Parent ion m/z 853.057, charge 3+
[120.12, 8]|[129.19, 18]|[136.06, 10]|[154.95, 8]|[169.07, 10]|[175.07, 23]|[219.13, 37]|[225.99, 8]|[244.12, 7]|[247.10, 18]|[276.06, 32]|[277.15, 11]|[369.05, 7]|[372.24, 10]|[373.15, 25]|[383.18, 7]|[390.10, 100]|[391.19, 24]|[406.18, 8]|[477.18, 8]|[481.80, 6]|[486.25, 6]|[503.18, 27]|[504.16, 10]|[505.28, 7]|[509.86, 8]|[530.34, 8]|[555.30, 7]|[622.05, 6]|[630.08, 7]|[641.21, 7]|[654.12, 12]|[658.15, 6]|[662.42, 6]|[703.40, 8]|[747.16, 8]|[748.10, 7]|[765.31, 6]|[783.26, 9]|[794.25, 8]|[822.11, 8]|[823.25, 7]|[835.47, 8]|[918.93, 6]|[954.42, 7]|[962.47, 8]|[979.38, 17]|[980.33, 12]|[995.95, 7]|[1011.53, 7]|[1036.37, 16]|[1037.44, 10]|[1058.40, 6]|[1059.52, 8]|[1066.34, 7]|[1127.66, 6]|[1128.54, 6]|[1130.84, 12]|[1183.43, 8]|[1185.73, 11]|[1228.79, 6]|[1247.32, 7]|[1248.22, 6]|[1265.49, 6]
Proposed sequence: VFEEYKDFSTQFGPVEC[+47.9847]LNTR
Reliability: 90%
Alternatives: n/a
Mods: trioxidation on C17
Molecular formula: C113H165N27O39S
Backbone bonds with an ion: 11 of 20
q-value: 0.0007
Order not fixed by the main ion series: V1-F2, E3-F8, S9-Q11, P14-V15
Peak identities:
390.10: y3
219.13: a2
276.06: y2
503.18: y4
373.15: y3-NH3
391.19: y3 isotope
175.07: y1
247.10: b2
979.38: y8
1036.37: y9
980.33: y8 isotope
654.12: y5
1037.44: y9 isotope
504.16: y4 isotope
136.06: Imm-Y
783.26: y6
120.12: Imm-F
477.18: a4
1183.43: y10
1058.40: b8
486.25: y4-NH3

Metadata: The sample under study is from Xenopus laevis. Sample conditions: material: egg extract; extract: biotinylated H3.3 N-terminal tail peptide pull-down, streptavidin beads. Proteins were proteolysed with trypsin. Peptides were fragmented with HCD and the spectra were recorded on Orbitrap Fusion. MS2 resolution: low (0.5 m/z tolerance).